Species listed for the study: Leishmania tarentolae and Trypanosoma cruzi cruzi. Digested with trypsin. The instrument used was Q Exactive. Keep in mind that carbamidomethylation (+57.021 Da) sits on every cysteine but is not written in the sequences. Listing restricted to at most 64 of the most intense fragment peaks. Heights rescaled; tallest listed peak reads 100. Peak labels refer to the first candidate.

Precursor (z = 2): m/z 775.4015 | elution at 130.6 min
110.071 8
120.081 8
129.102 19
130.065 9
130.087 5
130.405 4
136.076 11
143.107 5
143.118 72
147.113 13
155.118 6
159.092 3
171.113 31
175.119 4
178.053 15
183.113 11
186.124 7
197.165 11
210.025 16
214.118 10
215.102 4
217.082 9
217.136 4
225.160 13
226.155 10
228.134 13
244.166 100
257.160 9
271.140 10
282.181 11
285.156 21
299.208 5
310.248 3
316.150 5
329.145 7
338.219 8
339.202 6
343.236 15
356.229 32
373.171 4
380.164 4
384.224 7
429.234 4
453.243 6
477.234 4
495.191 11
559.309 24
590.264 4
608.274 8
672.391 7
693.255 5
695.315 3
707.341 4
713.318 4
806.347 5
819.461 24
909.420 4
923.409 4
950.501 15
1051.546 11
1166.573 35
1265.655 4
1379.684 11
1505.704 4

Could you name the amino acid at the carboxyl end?
Residue: lysine (K).

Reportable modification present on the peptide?
No modification to report.

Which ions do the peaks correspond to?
[(147.113, "y1"), (244.166, "y2"), (343.236, "y3"), (559.309, "y5"), (672.391, "y6"), (819.461, "y7"), (950.501, "y8"), (1051.546, "y9"), (1166.573, "y10"), (1265.655, "y11"), (1379.684, "y13"), (171.113, "b2"), (228.134, "b3"), (285.156, "b4"), (384.224, "b5"), (129.102, "y1-18"), (130.087, "y1-17"), (226.155, "y2-18"), (143.118, "a2"), (257.160, "a4"), (356.229, "a5"), (214.118, "internal GGV"), (215.102, "internal VD"), (217.082, "internal DT"), (316.150, "internal VDT"), (329.145, "internal GGVD"), (373.171, "internal GVDT"), (380.164, "internal TMF"), (429.234, "internal ISEV"), (477.234, "internal FISE"), (495.191, "internal DTMF"), (120.081, "immonium F")]

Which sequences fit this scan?
GLGGVDTMFISEVPK - high, 99%

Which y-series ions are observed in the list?
y1, y2, y3, y5, y6, y7, y8, y9, y10, y11 and y13.

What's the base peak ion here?
Identity of m/z 244.166: y2 - the last 2 residues (PK), charge 1+.

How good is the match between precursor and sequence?
A theoretical m/z of 775.4002 puts the error at +1.7 ppm.

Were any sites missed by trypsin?
No site was missed.